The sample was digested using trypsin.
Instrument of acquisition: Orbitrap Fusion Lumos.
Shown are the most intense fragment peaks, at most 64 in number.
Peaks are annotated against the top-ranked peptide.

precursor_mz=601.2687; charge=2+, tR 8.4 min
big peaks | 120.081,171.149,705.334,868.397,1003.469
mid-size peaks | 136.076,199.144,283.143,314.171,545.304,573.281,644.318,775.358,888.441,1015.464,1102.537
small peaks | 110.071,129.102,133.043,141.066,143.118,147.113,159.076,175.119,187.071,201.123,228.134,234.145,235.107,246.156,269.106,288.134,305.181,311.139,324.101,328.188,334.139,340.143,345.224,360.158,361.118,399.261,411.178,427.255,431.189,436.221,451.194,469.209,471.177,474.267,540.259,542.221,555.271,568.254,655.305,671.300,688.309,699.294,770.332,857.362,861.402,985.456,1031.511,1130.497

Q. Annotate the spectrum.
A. 120.081 immonium F, 133.043 immonium C(cam), 136.076 immonium Y, 159.076 a(2), 175.119 y(1), 187.071 b(2), 246.156 y(2), 283.143 internal FY-CO, 311.139 internal FY, 324.101 internal YC[Carbamidomethyl], 334.139 b(3), 345.224 y(3), 361.118 internal C[Carbamidomethyl]AE, 474.267 y(4), 545.304 y(5), 688.309 y(6)-NH3, 705.334 y(6), 868.397 y(7), 1015.464 y(8), 1130.497 y(9)

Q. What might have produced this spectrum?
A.
  ADFYC[Carbamidomethyl]AEVAR [0.99]